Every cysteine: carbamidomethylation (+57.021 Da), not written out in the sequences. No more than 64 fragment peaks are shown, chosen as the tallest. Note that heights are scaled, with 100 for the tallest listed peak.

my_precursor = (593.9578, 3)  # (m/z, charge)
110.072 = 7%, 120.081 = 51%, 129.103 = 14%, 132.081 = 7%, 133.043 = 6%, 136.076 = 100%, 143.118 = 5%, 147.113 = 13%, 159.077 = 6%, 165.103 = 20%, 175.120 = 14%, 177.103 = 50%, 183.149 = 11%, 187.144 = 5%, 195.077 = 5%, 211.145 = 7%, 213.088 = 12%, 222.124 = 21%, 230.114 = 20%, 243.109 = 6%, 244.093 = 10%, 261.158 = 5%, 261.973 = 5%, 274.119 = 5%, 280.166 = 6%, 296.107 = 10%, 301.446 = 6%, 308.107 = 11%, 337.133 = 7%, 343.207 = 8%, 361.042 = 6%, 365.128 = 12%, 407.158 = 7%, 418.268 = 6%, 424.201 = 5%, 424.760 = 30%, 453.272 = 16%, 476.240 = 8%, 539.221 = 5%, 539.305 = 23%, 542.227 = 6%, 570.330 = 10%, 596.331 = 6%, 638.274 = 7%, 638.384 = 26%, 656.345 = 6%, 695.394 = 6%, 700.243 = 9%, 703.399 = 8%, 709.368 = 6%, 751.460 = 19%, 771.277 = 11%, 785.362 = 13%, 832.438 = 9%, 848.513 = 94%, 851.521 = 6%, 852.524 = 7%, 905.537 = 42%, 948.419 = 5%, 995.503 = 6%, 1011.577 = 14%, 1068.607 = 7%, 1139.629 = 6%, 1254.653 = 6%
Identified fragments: y1 +K at 147.113, y4 +ASL at 418.268, y7 +DAV at 703.399, y8 +E at 832.438, y9 +Y at 995.503, b6 at 539.221, b8 +VF at 785.362, b9 +Y at 948.419, y1-H2O at 129.103, imm(H) at 110.072, imm(F) at 120.081, imm(Y) at 136.076
Suggested sequence: AGSHGEVFYEDAVASLK
Chance of being right: 0.85
PTMs: none
Monoisotopic mass: 1778.8475 Da
Cleavages seen: 6 of 16
Observed mass: 1778.852 Da
Peptide ends: one end was not made by the enzyme
Residues whose order the peaks leave open: A1-E6, V7-F8, D11-V13, A14-L16

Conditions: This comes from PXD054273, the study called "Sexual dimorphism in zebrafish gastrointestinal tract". Sample organism: Danio rerio. GI tract homogenized in 1% SDS with sonication; proteins run ~2 cm into 12% SDS-PAGE, in-gel reduction, alkylation and trypsin digestion; peptides extracted with formic acid/acetonitrile; label-free LC-MS/MS on Q Exactive HF. Recorded for this sample: material: gastrointestinal tract. Digestion enzyme: trypsin. Spectra were recorded on Q Exactive HF using HCD fragmentation.